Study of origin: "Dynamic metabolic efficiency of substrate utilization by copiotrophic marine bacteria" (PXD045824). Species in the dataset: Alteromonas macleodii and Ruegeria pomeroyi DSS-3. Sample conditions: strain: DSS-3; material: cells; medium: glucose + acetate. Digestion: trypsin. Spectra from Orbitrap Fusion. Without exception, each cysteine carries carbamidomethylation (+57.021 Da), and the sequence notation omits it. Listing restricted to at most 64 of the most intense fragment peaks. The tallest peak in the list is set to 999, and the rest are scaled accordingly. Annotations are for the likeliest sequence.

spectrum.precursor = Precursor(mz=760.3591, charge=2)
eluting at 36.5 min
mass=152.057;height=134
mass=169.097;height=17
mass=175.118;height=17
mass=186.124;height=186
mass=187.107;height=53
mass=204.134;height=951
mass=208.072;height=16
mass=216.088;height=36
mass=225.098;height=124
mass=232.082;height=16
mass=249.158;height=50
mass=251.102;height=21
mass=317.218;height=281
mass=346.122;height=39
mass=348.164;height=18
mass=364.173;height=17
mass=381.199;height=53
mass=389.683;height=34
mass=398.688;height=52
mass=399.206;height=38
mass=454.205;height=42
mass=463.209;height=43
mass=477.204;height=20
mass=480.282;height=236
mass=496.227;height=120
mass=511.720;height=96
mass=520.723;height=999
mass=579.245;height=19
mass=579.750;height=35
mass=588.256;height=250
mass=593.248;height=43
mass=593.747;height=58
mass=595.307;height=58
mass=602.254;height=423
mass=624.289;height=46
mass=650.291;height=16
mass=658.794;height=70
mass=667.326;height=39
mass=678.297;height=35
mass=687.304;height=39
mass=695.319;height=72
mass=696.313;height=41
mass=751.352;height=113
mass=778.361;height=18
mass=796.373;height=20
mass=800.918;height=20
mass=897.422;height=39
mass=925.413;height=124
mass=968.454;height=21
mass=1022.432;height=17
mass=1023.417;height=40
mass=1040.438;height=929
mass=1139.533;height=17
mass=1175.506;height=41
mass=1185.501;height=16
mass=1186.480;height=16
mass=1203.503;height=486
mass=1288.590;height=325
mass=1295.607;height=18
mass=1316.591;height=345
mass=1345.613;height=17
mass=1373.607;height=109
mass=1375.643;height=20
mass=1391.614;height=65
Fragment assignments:
204.13  y2
317.22  y3
480.28  y4
595.31  y5
225.10  b2
381.20  b3
496.23  b4
624.29  b5
695.32  b6
348.16  b6²⁺
796.37  b7
398.69  b7²⁺
925.41  b8
463.21  b8²⁺
1040.44  b9
520.72  b9²⁺
1203.50  b10
602.25  b10²⁺
1316.59  b11
658.79  b11²⁺
1373.61  b12
687.30  b12²⁺
186.12  y2-H2O
187.11  y2-NH3
364.17  b3-NH3
678.30  b6-NH3
778.36  b7-H2O
389.68  b7-H2O²⁺
454.21  b8-H2O²⁺
1022.43  b9-H2O
1023.42  b9-NH3
511.72  b9-H2O²⁺
1185.50  b10-H2O
1186.48  b10-NH3
593.25  b10-H2O²⁺
593.75  b10-NH3²⁺
667.33  a6
897.42  a8
1175.51  a10
1288.59  a11
1345.61  a12
751.35  precursor-H2O²⁺
346.12  int TED
Candidates:
  SHRDQATEDYIGK (confident, 99%)
Molecular formula: C63H98N20O24
Error: -1.7 ppm
Backbone bonds with an ion: 11 of 12
Protein: 3'(2'),5'-bisphosphate nucleotidase CysQ (cysQ, Q5LWI1)